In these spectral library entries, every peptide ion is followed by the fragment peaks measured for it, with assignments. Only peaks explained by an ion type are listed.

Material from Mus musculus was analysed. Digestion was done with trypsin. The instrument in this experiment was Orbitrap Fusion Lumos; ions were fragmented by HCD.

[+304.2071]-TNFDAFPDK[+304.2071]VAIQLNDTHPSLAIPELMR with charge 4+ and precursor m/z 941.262
#1 110.071 / 22 <immonium H>
#2 120.081 / 8 <immonium F>
#3 175.119 / 5 <y1>
#4 211.119 / 2 <int TH-CO>
#5 227.103 / 1 <int PE>
#6 235.119 / 3 <int HP>
#7 239.114 / 4 <int TH>
#8 242.150 / 3 <int IQ>
#9 272.160 / 2 <int SLA>
#10 280.166 / 2 <int PSL-H2O>
#11 298.176 / 3 <int PSL>
#12 305.215 / 3 <cleaved tag>
#13 340.187 / 2 <int IPE>
#14 369.214 / 7 <int PSLA>
#15 402.218 / 1 <y3-NH3>
#16 406.261 / 4 <b1>
#17 419.243 / 6 <y3>
#18 448.185 / 2 <int NFDA>
#19 471.225 / 2 <int PELM>
#20 482.295 / 1 <int PSLAI>
#21 520.306 / 4 <b2>
#22 563.819 / 2 <y10++>
#23 623.343 / 4 <y11-H2O++>
#24 628.313 / 4 <y5-NH3>
#25 632.348 / 3 <y11++>
#26 645.339 / 23 <y5>
#27 645.389 / 2 <int PDK[+304.2071]>
#28 667.374 / 3 <b3>
#29 744.457 / 5 <int PDK[+304.2071]V>
#30 758.425 / 6 <y6>
#31 782.401 / 20 <b4>
#32 797.410 / 2 <y14++>
#33 815.496 / 4 <int PDK[+304.2071]VA>
#34 822.949 / 5 <b9++>
#35 829.463 / 10 <y7>
#36 853.438 / 16 <b5>
#37 872.482 / 12 <b10++>
#38 899.496 / 2 <b11-NH3++>
#39 908.001 / 15 <b11++>
#40 928.578 / 3 <int PDK[+304.2071]VAI>
#41 937.003 / 3 <precursor-NH3++++>
#42 964.544 / 12 <b12++>
#43 972.515 / 4 <a6>
#44 994.213 / 2 <y24+++>
#45 1000.506 / 20 <b6>
#46 1002.209 / 4 <b22+++>
#47 1011.563 / 1 <y9-H2O>
#48 1028.572 / 9 <b13++>
#49 1029.579 / 12 <y9>
#50 1085.120 / 3 <b14++>
#51 1108.621 / 2 <y10-H2O>
#52 1126.630 / 100 <y10>
#53 1142.146 / 2 <b15++>
#54 1199.652 / 8 <b16++>
#55 1212.592 / 5 <b8>
#56 1241.163 / 3 <b17-H2O++>
#57 1250.179 / 2 <b17++>
#58 1263.688 / 6 <y11>
#59 1364.741 / 4 <y12>
#60 1381.773 / 2 <y22++>
#61 1593.805 / 4 <y14>
#62 1706.905 / 2 <y15>
Match probability: 0.99